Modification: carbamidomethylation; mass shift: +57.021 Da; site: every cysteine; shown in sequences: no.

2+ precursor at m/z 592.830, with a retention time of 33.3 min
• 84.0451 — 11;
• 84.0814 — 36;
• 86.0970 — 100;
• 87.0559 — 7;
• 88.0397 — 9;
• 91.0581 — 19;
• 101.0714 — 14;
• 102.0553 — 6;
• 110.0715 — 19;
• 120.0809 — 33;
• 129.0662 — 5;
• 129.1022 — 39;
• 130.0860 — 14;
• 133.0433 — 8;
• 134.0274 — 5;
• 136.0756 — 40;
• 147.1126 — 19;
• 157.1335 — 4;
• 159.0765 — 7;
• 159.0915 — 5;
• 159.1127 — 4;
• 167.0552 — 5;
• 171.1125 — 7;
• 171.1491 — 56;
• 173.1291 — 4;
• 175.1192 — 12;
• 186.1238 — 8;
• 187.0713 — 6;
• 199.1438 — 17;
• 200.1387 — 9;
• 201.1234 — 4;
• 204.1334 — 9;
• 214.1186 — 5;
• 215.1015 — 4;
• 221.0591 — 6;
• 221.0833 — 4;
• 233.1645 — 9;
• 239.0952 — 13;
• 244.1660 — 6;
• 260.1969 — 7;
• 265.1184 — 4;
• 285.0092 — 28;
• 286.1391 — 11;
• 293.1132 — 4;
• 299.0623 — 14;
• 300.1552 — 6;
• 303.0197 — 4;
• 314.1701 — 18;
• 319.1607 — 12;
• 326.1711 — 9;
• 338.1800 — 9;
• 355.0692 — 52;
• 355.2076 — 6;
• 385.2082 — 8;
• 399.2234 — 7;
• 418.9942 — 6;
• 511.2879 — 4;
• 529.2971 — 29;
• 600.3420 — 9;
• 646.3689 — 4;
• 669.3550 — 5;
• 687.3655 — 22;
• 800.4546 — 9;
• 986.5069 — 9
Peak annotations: 86.0970 (immonium L/I), 171.1491 (a2), 129.1022 (y1-H2O), 84.0814 (immonium K-NH3), 529.2971 (y5), 687.3655 (y7), 147.1126 (y1), 314.1701 (b3), 199.1438 (b2), 130.0860 (y1-NH3), 319.1607 (y3), 286.1391 (internal VDA), 204.1334 (y2), 88.0397 (immonium D), 800.4546 (y8), 986.5069 (y10), 326.1711 (internal PID), 186.1238 (y2-H2O), 385.2082 (b4), 399.2234 (internal VDAL), 300.1552 (internal DAL), 669.3550 (y7-H2O), 511.2879 (y5-H2O)
Peptide: VVDALGTPIDGK
Assignment confidence: firm, 99%
Elemental formula: C52H89N13O18 | Calculated mass: 1183.6449 Da | Intensity explained: 52% | Bonds covered: 8 of 11 | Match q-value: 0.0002 | Organism: Elysia crispata | Precursor neutral mass: 1183.645 Da

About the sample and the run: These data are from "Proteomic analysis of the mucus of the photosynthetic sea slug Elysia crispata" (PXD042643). Species sampled: Elysia crispata. The study characterises the protein composition of mucus secreted by the photosynthetic sea slug Elysia crispata. Mucus was collected from laboratory-reared adults as three pooled samples (seven animals each) to assess sampling reproducibility and annotate mucus protein functions. Sample conditions: material: mucus; time: adult. The sample was digested using trypsin. Spectra were recorded on Q Exactive using HCD fragmentation.